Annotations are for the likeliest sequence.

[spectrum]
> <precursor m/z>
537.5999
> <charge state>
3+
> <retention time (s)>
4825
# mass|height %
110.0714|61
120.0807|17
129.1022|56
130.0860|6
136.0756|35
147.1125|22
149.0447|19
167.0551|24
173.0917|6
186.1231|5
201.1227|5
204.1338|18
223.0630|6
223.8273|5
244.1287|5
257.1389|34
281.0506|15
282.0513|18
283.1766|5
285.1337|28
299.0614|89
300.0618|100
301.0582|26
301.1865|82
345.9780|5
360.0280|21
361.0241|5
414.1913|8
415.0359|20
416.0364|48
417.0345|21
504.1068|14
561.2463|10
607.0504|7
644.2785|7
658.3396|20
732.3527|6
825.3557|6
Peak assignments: [(147.1125, "y1 +K"), (204.1338, "y2 +G"), (301.1865, "y3 +P"), (658.3396, "y6 +DLE"), (285.1337, "b2 +HF"), (561.2463, "b4 +FE"), (825.3557, "b6 +TY"), (129.1022, "y1-H2O"), (130.0860, "y1-NH3"), (186.1231, "y2-H2O"), (283.1766, "y3-H2O"), (414.1913, "b3-H2O"), (644.2785, "b5-H2O"), (257.1389, "a2"), (244.1287, "KD internal"), (110.0714, "imm(H)"), (120.0807, "imm(F)"), (136.0756, "imm(Y)")]
Likeliest peptide: HFFETYKDLEPGK (confidence 0.99)
Modifications: none | Elemental formula: C76H107N17O22 | Calculated mass: 1609.7777 Da | Share of listed intensity explained: 48% | Bond coverage: 7 of 12 | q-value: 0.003 | Precursor neutral mass: 1609.778 Da | Residues the ladder does not order: H1-F2, F3-E4, T5-Y6, D8-E10

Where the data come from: Derived from Nautilia sp. PV-1. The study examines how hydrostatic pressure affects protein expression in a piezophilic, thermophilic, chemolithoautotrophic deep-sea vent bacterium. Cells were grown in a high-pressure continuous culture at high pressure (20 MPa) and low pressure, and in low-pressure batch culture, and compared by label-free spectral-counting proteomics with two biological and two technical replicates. Experimental condition: strain: PV-1; material: cells; genome: NZ_CP026530. Proteins were cut into peptides with trypsin. Acquisition was done on Q Exactive HF.